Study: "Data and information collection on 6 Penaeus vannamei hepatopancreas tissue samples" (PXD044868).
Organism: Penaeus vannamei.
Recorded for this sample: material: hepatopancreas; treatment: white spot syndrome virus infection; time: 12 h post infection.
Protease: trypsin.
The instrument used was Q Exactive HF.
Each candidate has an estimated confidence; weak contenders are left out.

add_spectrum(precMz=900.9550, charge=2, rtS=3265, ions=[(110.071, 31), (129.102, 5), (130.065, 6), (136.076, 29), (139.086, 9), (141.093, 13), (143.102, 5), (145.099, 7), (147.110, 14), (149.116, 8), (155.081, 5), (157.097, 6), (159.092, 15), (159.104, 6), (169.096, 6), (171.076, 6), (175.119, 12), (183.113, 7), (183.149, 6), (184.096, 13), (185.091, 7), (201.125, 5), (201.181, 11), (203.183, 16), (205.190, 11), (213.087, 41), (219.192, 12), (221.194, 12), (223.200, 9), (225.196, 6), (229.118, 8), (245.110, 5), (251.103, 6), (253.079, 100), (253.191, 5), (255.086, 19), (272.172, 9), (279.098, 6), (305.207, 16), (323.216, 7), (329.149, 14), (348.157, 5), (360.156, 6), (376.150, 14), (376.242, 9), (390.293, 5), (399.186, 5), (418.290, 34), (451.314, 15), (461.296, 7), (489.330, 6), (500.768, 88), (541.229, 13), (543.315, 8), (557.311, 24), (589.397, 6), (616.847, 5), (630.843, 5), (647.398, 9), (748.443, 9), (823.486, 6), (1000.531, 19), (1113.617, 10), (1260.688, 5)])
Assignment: [+304.2054]-LTQTHDLFPDYF
Assignment confidence: 0.99
Modifications: an iTRAQ 8-plex tag on the N-terminus; Chemical formula: C78[13C]7H121N18[15N]O24; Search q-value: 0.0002; Organism: Penaeus vannamei; Termini: one end was not made by the enzyme; Order not shown by the fragments: T2-Q3, H5-D6, P9-D10, Y11-F12
Annotated peaks:
329.149: y2
541.229: y4
418.290: b1
647.398: b3
748.443: b4
1000.531: b6
500.768: b6++
1113.617: b7
557.311: b7++
1260.688: b8
630.843: b8++
390.293: a1
360.156: int. FPD
376.150: int. PDY
110.071: imm(H)
136.076: imm(Y)